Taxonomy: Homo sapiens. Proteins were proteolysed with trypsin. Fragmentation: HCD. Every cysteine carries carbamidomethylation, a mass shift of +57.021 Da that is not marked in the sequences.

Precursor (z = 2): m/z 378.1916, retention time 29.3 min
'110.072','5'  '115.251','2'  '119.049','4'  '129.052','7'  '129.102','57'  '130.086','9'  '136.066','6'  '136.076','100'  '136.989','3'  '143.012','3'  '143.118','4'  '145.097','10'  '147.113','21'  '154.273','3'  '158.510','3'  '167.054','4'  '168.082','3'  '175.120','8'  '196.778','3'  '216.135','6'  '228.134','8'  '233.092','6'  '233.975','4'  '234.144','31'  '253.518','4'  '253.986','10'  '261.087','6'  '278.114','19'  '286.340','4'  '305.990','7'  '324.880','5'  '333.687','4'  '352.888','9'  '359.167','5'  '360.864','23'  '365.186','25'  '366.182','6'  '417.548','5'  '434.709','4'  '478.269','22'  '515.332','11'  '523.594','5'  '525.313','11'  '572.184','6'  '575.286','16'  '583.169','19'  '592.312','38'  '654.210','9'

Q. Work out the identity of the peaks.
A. 147.113 [y1 +K]; 234.144 [y2 +S]; 365.186 [y3 +M]; 478.269 [y4 +L]; 592.312 [y5 +N]; 278.114 [b2 +YN]; 129.102 [y1-18]; 130.086 [y1-17]; 216.135 [y2-18]; 575.286 [y5-17]; 261.087 [b2-17]; 228.134 [NL internal]; 136.076 [Imm-Y]

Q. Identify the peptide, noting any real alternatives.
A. YNLMSK (0.95)

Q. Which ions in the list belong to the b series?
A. b2.

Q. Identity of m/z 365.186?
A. m/z 365.186 corresponds to y3, i.e. the last 3 residues (MSK), charge 1+.